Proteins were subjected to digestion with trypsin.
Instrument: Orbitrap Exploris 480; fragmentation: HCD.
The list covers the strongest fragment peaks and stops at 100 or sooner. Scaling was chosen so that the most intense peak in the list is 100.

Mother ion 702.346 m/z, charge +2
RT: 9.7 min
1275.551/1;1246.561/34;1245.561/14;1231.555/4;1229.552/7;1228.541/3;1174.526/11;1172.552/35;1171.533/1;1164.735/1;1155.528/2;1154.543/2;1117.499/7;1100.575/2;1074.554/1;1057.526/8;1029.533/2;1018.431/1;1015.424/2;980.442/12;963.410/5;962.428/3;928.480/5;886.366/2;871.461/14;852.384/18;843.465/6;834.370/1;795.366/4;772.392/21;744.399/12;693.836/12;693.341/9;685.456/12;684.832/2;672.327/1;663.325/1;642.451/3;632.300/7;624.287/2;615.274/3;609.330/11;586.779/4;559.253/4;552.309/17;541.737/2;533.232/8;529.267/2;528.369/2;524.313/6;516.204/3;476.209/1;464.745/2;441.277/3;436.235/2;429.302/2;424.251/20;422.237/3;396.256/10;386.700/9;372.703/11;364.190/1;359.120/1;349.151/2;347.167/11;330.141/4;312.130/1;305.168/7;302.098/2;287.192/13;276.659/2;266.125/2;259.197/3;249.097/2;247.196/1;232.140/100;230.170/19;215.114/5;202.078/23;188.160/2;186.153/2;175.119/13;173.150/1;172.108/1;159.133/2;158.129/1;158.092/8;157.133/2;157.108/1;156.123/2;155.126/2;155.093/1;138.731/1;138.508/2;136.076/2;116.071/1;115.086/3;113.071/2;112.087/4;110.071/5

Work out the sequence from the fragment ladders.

Neutral mass 1402.677 Da (precursor m/z 702.346, 2+).

y series (read from the C-terminus; start 19.018, water plus a proton):
y1 175.119: +156.101 = R
y2 232.140: +57.021 = G
y3 347.167: +115.027 = D
y4 476.209: +129.042 = E
y5 533.232: +57.023 = G
y6 632.300: +99.068 = V
y7 795.366: +163.066 = Y
y8 852.384: +57.018 = G
y9 980.442: +128.058 = Q
y10 1117.499: +137.057 = H
From the last y ion to the intact peptide (MH+): 286.19 = G with the terminal +229.16

b ladder as read from the N-terminus, with a proton (1.007) as the base:
b1 287.192: +286.185 = G with the terminal +229.16
b2 424.251: +137.059 = H
b3 552.309: +128.058 = Q
b4 609.330: +57.021 = G
b5 772.392: +163.062 = Y
b6 871.461: +99.069 = V
b7 928.480: +57.019 = G
b8 1057.526: +129.046 = E
b9 1172.552: +115.026 = D
Gap from the last b ion to MH+ - H2O: 213.12 = a gap that could be G + R, or N + V

The sequence assigned to this spectrum is [TMT6plex]-GHQGYVGEDGR, and its computed mass is 1402.679 Da.

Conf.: 99%
Assigned peaks:
y2 232.140
b9 1172.552
b5 772.392
b2 424.251
cleaved tag 230.170
y8 852.384
b3 552.309
b6 871.461
b1 287.192
y1 175.119
y9 980.442
parent-NH3 2+ 693.836
a5 744.399
y3 347.167
b4 609.330
a2 396.256
b5 2+ 386.700
parent-H2O 2+ 693.341
b8 1057.526
y1-NH3 158.092
y5 533.232
y10 1117.499
y6 632.300
a6 843.465
a3 524.313
Imm-H 110.071
b7 928.480
y9-NH3 963.410
y2-NH3 215.114
y3-NH3 330.141
Imm-R-NH3 112.087
y7 795.366
b9 2+ 586.779
y10 2+ 559.253
a1 259.197
y5-NH3 516.204
y6-NH3 615.274
y9-H2O 962.428
b6 2+ 436.235
a8 1029.533
b8 2+ 529.267
b9-NH3 1155.528
b9-H2O 1154.543
HQ internal 266.125
Imm-Y 136.076
GED internal 302.098
b7 2+ 464.745
QGY internal 349.151
y1-H2O 157.108
GEDG internal 359.120
y4 476.209
y8-H2O 834.370